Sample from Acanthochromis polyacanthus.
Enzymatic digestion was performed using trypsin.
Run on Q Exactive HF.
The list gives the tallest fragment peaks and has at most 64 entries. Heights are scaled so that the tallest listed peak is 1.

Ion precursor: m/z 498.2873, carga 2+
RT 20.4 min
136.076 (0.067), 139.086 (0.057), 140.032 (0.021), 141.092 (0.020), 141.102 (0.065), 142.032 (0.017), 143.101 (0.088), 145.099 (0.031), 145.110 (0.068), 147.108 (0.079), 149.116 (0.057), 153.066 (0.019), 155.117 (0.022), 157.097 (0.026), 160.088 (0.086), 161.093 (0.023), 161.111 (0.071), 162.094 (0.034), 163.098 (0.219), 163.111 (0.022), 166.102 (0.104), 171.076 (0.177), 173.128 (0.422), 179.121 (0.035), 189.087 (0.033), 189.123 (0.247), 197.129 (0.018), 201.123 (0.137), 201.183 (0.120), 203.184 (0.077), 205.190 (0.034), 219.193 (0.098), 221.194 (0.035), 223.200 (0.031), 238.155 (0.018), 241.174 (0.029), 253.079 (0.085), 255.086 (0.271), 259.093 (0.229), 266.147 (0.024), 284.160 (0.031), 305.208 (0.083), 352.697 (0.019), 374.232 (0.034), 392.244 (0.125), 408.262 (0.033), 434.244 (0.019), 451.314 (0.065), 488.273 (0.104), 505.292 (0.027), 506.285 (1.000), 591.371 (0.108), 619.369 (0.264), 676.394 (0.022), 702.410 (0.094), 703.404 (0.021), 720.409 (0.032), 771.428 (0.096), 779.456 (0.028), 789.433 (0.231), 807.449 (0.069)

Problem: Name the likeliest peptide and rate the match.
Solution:
* [+304.2054]-SNITSLG, probability 0.98

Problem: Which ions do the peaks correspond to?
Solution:
m/z 506.285: b2
m/z 619.369: b3
m/z 189.123: y2
m/z 789.433: b5-18
m/z 392.244: b1
m/z 591.371: a3
m/z 488.273: b2-18
m/z 702.410: b4-18
m/z 807.449: b5
m/z 779.456: a5

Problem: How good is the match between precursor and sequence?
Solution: The theoretical m/z is 498.2874, which gives an error of -0.1 ppm.

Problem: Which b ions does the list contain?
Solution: b1, b2, b3 and b5.